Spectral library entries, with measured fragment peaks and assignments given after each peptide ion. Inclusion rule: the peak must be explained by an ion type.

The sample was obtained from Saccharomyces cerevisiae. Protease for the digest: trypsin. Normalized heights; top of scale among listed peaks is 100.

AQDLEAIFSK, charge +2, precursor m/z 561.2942
101.072/17 [Q immonium]
102.055/12 [E immonium]
120.081/64 [F immonium]
129.103/50 [y1-H2O]
130.087/19 [y1-NH3]
147.114/45 [y1]
183.077/72 [b2-NH3]
200.104/70 [b2]
201.089/11 [int(EA)]
201.125/23 [int(DL-CO)]
215.140/56 [int(LE-CO)]
216.137/23 [y2-H2O]
229.119/15 [int(DL)]
234.146/100 [y2]
243.136/22 [int(LE)]
244.093/14 [int(QD)]
298.105/14 [b3-NH3]
315.130/38 [b3]
358.161/25 [int(DLE)]
381.215/68 [y3]
429.199/43 [int(DLEA)]
494.303/27 [y4]
516.775/20 [y9-H2O^2]
540.231/12 [b5-NH3]
565.335/39 [y5]
694.377/40 [y6]
807.473/30 [y7]
922.490/99 [y8]
1033.527/21 [y9-NH3]
Probability correct: 99%

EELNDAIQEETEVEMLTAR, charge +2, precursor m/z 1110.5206
101.072/7 [Q immonium]
173.093/9 [int(TA)]
175.120/17 [y1]
228.135/10 [int(LN)]
230.078/7 [int(ND)]
246.156/9 [y2]
259.094/17 [b2]
301.116/12 [int(NDA)]
343.163/12 [int(LND)]
347.205/16 [y3]
354.170/9 [b3-H2O]
372.178/8 [b3]
414.199/13 [int(LNDA)]
460.291/12 [y4]
468.213/6 [b4-H2O]
583.238/26 [b5-H2O]
591.333/17 [y5]
601.249/7 [b5]
654.274/20 [b6-H2O]
655.254/16 [b6-NH3]
672.284/18 [b6]
720.374/29 [y6]
767.369/6 [b7-H2O]
785.370/7 [b7]
819.439/18 [y7]
948.490/14 [y8]
1049.537/33 [y9]
1160.566/7 [y10-H2O]
1178.581/33 [y10]
1307.619/54 [y11]
1417.670/17 [y12-H2O]
1418.667/25 [y12-NH3]
1435.684/100 [y12]
1548.764/41 [y13]
1619.810/17 [y14]
1734.806/10 [y15]
Probability correct: 99%